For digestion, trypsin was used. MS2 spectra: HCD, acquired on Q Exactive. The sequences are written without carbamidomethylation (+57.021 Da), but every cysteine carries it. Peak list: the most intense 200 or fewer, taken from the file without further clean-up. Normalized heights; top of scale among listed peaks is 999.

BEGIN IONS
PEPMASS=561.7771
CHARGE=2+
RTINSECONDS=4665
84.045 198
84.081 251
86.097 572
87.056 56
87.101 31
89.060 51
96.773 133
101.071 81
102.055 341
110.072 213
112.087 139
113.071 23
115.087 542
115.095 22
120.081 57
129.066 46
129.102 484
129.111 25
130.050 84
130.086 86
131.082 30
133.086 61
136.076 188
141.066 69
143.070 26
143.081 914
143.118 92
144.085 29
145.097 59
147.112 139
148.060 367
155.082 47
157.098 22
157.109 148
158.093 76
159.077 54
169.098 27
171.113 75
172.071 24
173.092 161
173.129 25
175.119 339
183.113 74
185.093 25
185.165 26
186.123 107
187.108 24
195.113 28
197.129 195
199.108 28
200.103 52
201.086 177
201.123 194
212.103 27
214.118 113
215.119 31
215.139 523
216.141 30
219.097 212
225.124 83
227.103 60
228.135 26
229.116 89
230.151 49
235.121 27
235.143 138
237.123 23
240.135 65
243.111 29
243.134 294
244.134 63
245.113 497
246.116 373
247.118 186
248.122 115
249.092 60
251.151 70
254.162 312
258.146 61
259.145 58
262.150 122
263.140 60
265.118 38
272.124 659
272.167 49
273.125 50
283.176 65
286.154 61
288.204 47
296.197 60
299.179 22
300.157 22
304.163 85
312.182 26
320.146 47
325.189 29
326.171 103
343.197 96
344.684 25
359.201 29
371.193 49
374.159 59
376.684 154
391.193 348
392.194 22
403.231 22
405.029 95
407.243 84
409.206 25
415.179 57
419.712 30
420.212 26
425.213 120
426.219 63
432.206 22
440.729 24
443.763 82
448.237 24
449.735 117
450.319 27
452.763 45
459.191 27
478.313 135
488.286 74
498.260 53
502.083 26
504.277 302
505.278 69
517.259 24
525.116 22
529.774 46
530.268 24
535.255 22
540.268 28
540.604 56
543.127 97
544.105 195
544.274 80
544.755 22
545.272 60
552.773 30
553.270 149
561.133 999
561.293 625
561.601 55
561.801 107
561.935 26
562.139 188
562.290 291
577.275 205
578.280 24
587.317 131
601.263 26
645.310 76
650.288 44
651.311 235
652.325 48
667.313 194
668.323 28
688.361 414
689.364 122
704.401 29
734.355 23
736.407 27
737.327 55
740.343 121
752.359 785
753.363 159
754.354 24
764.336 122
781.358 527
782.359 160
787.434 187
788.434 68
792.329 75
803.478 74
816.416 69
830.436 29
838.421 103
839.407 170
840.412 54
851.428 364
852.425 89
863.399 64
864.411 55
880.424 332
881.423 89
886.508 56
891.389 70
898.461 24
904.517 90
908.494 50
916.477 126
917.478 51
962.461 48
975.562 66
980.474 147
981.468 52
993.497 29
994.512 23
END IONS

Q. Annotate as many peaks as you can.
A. 86.097 Imm-L/I, 781.358 y6, 215.139 a2, 102.055 a1, 175.119 y1, 880.424 y7, 243.134 b2, 84.045 Imm-E-H2O, 667.313 y5, 136.076 Imm-Y, 782.359 y6 M+1, 553.270 y4, 157.109 y1-H2O, 112.087 Imm-R-NH3, 262.150 y2, 764.336 y6-NH3, 425.213 y3, 881.423 y7 M+1, 225.124 b2-H2O, 101.071 Imm-Q, 158.093 y1-NH3, 863.399 y7-NH3, 244.134 b2 M+1, 426.219 y3 M+1, 87.056 Imm-N, 650.288 y5-NH3, 87.101 Imm-L/I M+1, 552.773 precursor-H2O^2+, 216.141 a2 M+1, 668.323 y5 M+1, 129.111 Imm-R, 432.206 y7-NH3^2+, 535.255 y4-H2O

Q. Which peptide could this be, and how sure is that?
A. ELVNNQYSR
Confidence in the match: fairly confident, 90%

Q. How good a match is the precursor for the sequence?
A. By calculation the m/z is 561.7805, which means an error of -6.1 ppm.

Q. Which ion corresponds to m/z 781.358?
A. Ion y6 is the peak at m/z 781.358: the last 6 residues (NNQYSR), charge 1+.

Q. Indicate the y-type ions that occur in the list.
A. y1, y2, y3, y4, y5, y6 and y7.

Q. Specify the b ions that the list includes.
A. b2.